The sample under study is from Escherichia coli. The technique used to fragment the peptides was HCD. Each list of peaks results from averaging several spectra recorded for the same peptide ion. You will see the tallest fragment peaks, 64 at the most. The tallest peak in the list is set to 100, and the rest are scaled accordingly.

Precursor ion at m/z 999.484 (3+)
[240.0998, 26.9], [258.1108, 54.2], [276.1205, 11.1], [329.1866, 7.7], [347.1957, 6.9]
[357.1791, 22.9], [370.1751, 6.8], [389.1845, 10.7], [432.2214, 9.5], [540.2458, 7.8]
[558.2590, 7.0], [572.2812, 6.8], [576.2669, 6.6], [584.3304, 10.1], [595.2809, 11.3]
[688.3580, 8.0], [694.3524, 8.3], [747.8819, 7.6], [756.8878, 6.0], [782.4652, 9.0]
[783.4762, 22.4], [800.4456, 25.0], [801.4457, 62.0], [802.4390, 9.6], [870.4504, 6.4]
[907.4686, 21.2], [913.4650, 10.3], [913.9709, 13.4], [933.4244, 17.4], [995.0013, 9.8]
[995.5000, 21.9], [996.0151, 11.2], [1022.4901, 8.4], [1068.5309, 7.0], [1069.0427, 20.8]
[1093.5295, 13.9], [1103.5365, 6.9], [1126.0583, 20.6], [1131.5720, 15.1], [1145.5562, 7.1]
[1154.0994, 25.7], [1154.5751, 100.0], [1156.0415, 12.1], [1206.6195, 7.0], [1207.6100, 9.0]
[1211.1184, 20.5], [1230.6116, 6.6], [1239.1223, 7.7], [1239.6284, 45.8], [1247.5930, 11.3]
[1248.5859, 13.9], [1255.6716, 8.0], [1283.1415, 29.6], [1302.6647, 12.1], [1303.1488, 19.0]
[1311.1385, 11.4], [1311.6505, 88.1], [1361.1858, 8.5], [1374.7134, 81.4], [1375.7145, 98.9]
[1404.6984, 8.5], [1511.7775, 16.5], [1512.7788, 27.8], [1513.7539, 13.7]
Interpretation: STSVGSGIGNFYSN[Deamidated]LHPALADNVVYAADR
P(correct): 80%
Not ruled out: STSVGSGIGN[Deamidated]FYSNLHPALADNVVYAADR (prob. 20%)
The doubt is over which residue is modified.
Protein: Outer membrane protein assembly factor BamB (bamB, P77774) | Species: Escherichia coli
Matched peaks under the best match:
ion	m/z
y5	595.28
y6	694.35
y8	907.47
y9	1022.49
y10	1093.53
y11	1206.62
y13	1374.71
y14	1511.78
y16^2+	870.45
y17^2+	913.97
y18^2+	995.50
y19^2+	1069.04
y20^2+	1126.06
y21^2+	1154.58
y22^2+	1211.12
y23^2+	1239.63
y25^2+	1311.65
y26^2+	1361.19
y27^2+	1404.70
b3	276.12
b5	432.22
b7	576.27
b25^2+	1283.14
y14-NH3^2+	747.88
y21-H2O^2+	1145.56
y23-H2O^2+	1230.61
y25-H2O^2+	1302.66
y25-NH3^2+	1303.15
b3-H2O	258.11
b4-H2O	357.18
b7-H2O	558.26
y18^2+ iso1	996.02
y11 iso1	1207.61
y13 iso1	1375.71
y14 iso1	1512.78